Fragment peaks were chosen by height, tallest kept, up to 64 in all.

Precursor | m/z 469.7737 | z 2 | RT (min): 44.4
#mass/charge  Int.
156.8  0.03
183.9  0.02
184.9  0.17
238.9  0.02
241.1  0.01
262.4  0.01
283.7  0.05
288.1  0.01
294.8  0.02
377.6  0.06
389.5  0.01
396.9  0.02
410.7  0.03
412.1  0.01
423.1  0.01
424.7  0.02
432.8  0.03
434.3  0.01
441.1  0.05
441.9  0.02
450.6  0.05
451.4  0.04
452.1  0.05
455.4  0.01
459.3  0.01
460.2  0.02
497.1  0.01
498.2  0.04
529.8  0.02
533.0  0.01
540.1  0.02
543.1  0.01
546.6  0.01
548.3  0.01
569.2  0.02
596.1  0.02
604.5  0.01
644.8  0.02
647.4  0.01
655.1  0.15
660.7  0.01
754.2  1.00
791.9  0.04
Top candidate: ALVDVFFK
Chance of being right: 99%
Calculated monoisotopic mass: 937.5273 Da | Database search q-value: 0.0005 | Source protein: L-lactate dehydrogenase (ldh, A0A2T5IPC0) | Species: Trichococcus patagoniensis | Neutral mass: 937.533 Da | Residues the ladder does not order: A1-L2, D4-V5, F6-K8
Interpreted peaks: 184.9 b2; 377.6 y6(2+); 441.1 y3; 441.9 y3 13C; 498.2 b5; 655.1 y5; 754.2 y6

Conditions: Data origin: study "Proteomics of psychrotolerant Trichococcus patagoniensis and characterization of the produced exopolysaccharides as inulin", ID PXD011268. The sample was sourced from Trichococcus patagoniensis. Recorded for this sample: strain: DSM 18806T; material: cells; treatment: growth at 0 °C; extract: French press lysate, in-gel tryptic digest; fraction: gel slice c. Proteins were proteolysed with trypsin. Recorded with CID fragmentation (instrument: LTQ Orbitrap). The fragment scans are low resolution (about ±0.5 m/z).